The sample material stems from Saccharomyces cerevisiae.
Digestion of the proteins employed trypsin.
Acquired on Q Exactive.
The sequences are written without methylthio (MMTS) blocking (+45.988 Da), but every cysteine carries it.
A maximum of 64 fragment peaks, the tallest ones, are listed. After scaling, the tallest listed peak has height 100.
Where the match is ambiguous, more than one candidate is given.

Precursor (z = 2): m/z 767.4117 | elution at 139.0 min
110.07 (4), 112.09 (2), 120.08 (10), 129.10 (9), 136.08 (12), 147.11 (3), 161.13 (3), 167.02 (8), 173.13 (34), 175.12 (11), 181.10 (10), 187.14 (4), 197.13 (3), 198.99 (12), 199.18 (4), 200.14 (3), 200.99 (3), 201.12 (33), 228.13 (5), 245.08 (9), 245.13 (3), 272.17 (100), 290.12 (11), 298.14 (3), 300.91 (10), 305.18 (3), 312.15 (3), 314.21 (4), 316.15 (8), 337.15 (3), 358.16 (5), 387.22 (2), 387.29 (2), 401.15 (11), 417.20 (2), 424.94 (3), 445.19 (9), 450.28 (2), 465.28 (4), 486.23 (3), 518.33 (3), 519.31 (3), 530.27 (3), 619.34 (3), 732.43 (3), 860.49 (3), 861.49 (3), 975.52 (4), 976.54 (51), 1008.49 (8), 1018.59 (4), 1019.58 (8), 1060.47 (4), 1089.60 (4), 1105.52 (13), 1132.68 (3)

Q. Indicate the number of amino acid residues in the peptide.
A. Number of residues: 14.

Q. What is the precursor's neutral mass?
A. The calculation (m/z − 1.00728) × 2 returns 1532.809 Da.

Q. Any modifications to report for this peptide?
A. Negative.

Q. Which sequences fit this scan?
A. SLDELPFISQTGVK
How sure: 99%

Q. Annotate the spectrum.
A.
y1 +K: 147.11
y6: 619.34
y7 +I: 732.43
y9 +PF: 976.54
b2 +SL: 201.12
b3 +D: 316.15
b4 +E: 445.19
y1-18: 129.10
y4-17: 387.22
y8-18: 861.49
b3-18: 298.14
a2: 173.13
LDE internal: 358.16
immonium F: 120.08

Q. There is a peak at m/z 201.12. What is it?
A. m/z 201.12: b2, the first 2 residues (SL), charge 1+.

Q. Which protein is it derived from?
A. Histidine permease (HIP1, P06775), residues 484 to 497.

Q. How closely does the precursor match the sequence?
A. With a calculated m/z of 767.4116, the error comes to +0.1 ppm.

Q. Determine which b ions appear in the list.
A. b2, b3 and b4.